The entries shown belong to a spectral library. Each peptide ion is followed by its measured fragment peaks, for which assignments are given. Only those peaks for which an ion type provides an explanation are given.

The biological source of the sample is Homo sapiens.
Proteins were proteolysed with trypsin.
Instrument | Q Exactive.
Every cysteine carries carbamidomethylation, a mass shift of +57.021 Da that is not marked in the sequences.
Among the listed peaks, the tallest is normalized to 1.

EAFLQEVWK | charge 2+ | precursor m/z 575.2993
'101.071','0.062' imm(Q)
'102.055','0.080' a1
'120.081','1.000' imm(F)
'129.102','0.084' y1-18
'130.086','0.116' y1-17
'147.113','0.174' y1
'159.092','0.130' imm(W)
'173.092','0.259' a2
'183.077','0.127' b2-18
'191.118','0.036' internal AF-28
'201.087','0.198' b2
'219.113','0.040' internal AF
'233.165','0.194' internal FL-28
'240.098','0.085' internal QE-18
'242.149','0.090' internal LQ
'258.109','0.104' internal QE
'261.160','0.059' internal FL
'286.155','0.041' internal VW
'316.164','0.057' y2-17
'330.144','0.058' b3-18
'333.192','0.375' y2
'339.166','0.031' internal QEV-18
'348.153','0.064' b3
'357.177','0.118' internal QEV
'371.193','0.060' internal LQE
'415.235','0.034' y3-17
'432.260','0.135' y3
'443.226','0.054' b4-18
'470.260','0.037' internal LQEV
'518.259','0.037' internal FLQE
'543.289','0.047' y4-18
'561.303','0.220' y4
'671.346','0.104' y5-18
'672.331','0.235' y5-17
'689.362','0.344' y5
'802.445','0.281' y6
'949.516','0.113' y7
Match probability: 99%

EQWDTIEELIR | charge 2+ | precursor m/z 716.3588
'101.071','0.051' imm(Q)
'102.055','0.321' a1
'159.092','0.973' imm(W)
'175.119','0.321' y1
'217.082','0.044' internal DT
'240.098','0.571' b2-18
'241.081','0.139' b2-17
'258.108','0.379' b2
'288.202','0.066' y2
'302.114','0.198' internal WD
'385.150','0.150' internal WDT-18
'401.286','0.198' y3
'403.159','0.063' internal WDT
'426.178','0.183' b3-18
'530.333','0.282' y4
'641.361','0.057' y5-18
'642.251','0.114' b5-18
'659.372','0.686' y5
'772.457','0.497' y6
'855.483','0.048' y7-18
'873.503','0.735' y7
'970.521','0.129' y8-18
'988.527','0.798' y8
'1174.612','1.000' y9
Match probability: 99%